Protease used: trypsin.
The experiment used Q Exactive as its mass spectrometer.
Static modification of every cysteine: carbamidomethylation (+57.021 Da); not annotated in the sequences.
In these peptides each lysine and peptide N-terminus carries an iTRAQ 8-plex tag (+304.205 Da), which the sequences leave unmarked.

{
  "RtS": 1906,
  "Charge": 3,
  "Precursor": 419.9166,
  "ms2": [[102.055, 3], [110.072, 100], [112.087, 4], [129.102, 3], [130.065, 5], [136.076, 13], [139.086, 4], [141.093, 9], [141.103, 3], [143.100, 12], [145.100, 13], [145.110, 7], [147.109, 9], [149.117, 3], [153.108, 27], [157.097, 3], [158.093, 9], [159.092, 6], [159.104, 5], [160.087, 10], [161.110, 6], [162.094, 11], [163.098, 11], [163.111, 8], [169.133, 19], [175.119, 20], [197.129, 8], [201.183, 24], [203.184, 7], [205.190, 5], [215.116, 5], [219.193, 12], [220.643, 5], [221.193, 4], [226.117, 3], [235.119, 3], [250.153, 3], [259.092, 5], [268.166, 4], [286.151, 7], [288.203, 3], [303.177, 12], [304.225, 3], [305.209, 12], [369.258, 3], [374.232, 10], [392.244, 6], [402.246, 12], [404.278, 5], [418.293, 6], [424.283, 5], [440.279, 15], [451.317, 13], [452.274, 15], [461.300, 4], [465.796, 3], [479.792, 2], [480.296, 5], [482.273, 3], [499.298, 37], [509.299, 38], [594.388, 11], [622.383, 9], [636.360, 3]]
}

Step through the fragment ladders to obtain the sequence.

The precursor sits at m/z 419.9166 with charge 3+, so the neutral mass is 1256.728 Da.

y series, reading in from the C-terminus, initial value water plus a proton (19.018):
y1 175.119: +156.101 = R
y 303.177: +128.058 = possibly Q, or A + G
y 402.246: +99.069 = V
y 499.298: +97.052 = P
y 636.360: +137.062 = H
Remaining mass between the last y ion and MH+: 621.38 = residues not identified by this step

We read the b series from the N-terminus, starting from a proton (1.007):
b1 452.274: +451.267 = F with the terminal +304.21
b2 509.299: +57.025 = G
b3 622.383: +113.084 = L/I

These steps get as far as FGLHPV[128.058 Da]R, leaving the gaps open. Mass does not tell L from I, so L stands for either.

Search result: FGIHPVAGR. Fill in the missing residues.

The gap of 128.058 is AG, calculated 128.059.
Whole peptide: calculated 1256.730 Da, measured 1256.728.

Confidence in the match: confident
Interpreted peaks: y1 175.12; y3 303.18; y4 402.25; y5 499.30; y5++ 250.15; y6 636.36; b1 452.27; b2 509.30; b3 622.38; y1-NH3 158.09; y2-NH3 215.12; y3-NH3 286.15; y5-NH3 482.27; a1 424.28; a3 594.39; int PV-CO 169.13; int PV 197.13; int HP 235.12; int PVA 268.17; immonium H 110.07; immonium R-NH3 112.09